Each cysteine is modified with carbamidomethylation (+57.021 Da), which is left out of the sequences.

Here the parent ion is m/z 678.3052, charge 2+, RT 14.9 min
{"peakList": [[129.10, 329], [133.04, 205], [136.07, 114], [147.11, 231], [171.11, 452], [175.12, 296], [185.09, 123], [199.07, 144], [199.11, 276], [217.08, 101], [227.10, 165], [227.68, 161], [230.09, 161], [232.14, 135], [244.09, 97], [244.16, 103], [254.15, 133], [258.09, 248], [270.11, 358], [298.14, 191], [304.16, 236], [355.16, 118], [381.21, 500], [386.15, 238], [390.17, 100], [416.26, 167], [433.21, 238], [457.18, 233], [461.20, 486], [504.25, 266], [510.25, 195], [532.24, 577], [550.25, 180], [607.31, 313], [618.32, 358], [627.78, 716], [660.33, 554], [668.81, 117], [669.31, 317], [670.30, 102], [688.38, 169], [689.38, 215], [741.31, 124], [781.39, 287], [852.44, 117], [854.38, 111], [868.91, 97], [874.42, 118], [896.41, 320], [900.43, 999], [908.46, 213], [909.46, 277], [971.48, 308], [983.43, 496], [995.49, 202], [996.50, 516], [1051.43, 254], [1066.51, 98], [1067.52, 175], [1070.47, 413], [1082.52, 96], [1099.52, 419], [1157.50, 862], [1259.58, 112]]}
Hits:
- TPSSSDYSDLQR - 0.99
Modifications: none
Molecular formula: C55H86N16O24
Calculated mass: 1354.6001 Da
Mass error: -3.1 ppm
Share of listed intensity explained: 30%
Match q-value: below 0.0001
Protein match: Vasodilator-stimulated phosphoprotein (VASP, P50552)
Residues: 335-346
Neutral mass: 1354.596 Da
Residues whose order the peaks leave open: S8-D9, L10-Q11
Peak identities: 175.12: y1; 416.26: y3; 618.32: y5; 781.39: y6; 896.41: y7; 983.43: y8; 1070.47: y9; 1157.50: y10; 627.78: y11 2+; 199.11: b2; 355.16: b4-H2O; 171.11: a2; 669.31: prec-H2O 2+; 136.07: Y immonium

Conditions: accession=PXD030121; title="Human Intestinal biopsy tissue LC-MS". The sample comes from Homo sapiens. Sample details: material: colon biopsy tissue; clinical group: severe ulcerative colitis; treatment: none (no infliximab history). Proteins were digested with trypsin. Measured on Orbitrap Exploris 480 (HCD).